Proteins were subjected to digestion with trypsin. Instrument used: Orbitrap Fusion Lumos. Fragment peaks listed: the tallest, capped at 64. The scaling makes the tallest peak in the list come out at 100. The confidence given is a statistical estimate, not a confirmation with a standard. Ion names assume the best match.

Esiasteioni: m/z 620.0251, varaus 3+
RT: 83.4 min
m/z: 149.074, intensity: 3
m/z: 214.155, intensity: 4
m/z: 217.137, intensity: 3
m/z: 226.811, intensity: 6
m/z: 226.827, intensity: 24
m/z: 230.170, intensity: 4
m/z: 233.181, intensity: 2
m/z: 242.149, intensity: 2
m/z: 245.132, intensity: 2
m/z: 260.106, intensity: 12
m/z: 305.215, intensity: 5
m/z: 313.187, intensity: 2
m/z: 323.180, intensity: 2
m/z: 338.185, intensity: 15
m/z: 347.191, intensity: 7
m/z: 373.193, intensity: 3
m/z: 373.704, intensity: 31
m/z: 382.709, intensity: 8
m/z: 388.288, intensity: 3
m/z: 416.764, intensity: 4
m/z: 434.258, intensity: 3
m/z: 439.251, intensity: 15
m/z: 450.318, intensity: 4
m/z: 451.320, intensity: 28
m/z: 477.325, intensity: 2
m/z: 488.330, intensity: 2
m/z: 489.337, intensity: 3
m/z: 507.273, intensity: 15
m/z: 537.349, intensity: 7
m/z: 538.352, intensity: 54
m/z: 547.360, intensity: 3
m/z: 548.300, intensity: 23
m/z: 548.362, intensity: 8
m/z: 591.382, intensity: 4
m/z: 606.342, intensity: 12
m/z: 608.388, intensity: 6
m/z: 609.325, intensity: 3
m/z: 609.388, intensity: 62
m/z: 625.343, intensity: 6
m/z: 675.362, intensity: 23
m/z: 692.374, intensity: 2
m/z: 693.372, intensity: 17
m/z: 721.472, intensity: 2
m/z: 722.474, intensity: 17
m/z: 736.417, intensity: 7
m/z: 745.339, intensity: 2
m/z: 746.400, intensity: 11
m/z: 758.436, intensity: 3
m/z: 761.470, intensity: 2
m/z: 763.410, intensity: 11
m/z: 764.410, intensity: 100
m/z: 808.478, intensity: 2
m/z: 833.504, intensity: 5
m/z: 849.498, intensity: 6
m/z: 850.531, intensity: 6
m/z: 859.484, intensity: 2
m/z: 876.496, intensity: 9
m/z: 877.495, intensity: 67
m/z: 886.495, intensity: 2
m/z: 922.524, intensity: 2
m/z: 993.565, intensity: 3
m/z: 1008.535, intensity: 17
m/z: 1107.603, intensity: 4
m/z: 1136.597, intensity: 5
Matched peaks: 764.410 [b(5)], 877.495 [b(6)], 609.388 [y(3)], 538.352 [y(2)], 451.320 [y(1)], 675.362 [b(4)-H2O], 693.372 [b(4)], 1008.535 [b(7)], 722.474 [y(4)], 507.273 [b(2)], 606.342 [b(3)], 260.106 [int MQ], 746.400 [b(5)-H2O], 736.417 [a(5)], 850.531 [y(5)], 849.498 [a(6)], 1136.597 [b(8)], 833.504 [y(5)-NH3], 305.215 [tag ion], 591.382 [y(3)-H2O], 416.764 [y(5)-H2O(2+)], 214.155 [int QL-CO], 373.193 [int LMQ], 217.137 [int LM-CO], 245.132 [int LM], 313.187 [int QLA], 242.149 [int QL], 859.484 [b(6)-H2O]
Ranking:
  (tmtpro)-SDVSALMQLASK(tmtpro) (near certain)
Molecular formula: C68[13C]14H142N16[15N]4O25S | Calculated monoisotopic mass: 1857.0527 Da | Matched intensity: 68% | Cleavages seen: 10 of 11 | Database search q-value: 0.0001 | Measured neutral mass: 1857.053 Da | Residues whose order the peaks leave open: S1-D2
Probable second peptide in the scan: (tmtpro)-ENPLQIVGTINANHALLAQR (4+, m/z 619.85): 548.300 [b(2)], 758.436 [b(4)], 808.478 [y(7)], 886.495 [b(5)], 922.524 [y(8)], 993.565 [y(9)], 1107.603 [y(10)]